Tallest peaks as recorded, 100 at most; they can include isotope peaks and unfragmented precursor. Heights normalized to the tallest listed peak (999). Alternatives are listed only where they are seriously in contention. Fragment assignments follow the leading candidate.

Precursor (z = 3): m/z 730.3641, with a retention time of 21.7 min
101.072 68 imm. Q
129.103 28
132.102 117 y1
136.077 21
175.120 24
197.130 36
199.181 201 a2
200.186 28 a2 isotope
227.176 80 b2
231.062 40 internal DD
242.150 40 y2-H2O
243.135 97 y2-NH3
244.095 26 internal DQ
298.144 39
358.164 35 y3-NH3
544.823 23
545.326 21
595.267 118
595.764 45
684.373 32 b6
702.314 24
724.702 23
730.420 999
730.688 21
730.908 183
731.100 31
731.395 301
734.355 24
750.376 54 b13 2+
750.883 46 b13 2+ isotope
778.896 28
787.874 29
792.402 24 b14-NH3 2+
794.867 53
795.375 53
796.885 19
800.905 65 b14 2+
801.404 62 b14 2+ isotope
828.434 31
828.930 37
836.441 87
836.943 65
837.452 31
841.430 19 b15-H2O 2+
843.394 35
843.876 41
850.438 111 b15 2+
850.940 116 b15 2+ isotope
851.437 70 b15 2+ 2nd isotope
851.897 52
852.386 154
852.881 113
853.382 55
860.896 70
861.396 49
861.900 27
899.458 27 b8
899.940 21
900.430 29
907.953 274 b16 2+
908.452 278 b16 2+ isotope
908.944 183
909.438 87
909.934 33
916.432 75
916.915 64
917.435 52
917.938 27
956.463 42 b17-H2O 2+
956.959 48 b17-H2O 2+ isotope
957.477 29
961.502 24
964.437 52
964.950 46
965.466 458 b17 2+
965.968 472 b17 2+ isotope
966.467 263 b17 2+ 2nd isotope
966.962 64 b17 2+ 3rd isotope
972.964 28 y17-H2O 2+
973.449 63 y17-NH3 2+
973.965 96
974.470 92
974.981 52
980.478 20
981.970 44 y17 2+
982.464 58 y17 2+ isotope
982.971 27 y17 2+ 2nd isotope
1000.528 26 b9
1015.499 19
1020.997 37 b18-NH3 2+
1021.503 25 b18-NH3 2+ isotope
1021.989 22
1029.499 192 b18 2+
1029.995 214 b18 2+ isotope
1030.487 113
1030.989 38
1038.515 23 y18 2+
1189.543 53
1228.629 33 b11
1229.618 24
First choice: LLEGRDQSTIDRDTVDDQL
Confidence in the match: 0.99
Modifications: none; Chemical formula: C89H149N27O37; Calculated mass: 2188.0608 Da; Source protein: Uncharacterized protein (DEACI_2594, A0A8S0VXH8); Protein's organism: Acididesulfobacillus acetoxydans; Precursor neutral mass: 2188.070 Da; Order not fixed by the main ion series: E3-D6, Q7-S8, I10-D11, R12-D13

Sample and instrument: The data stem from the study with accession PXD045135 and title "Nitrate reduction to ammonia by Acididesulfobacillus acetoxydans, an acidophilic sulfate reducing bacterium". Species: Acididesulfobacillus acetoxydans. Protein digestion was performed with trypsin. Mass spectrometer Orbitrap Exploris 480, fragmentation HCD.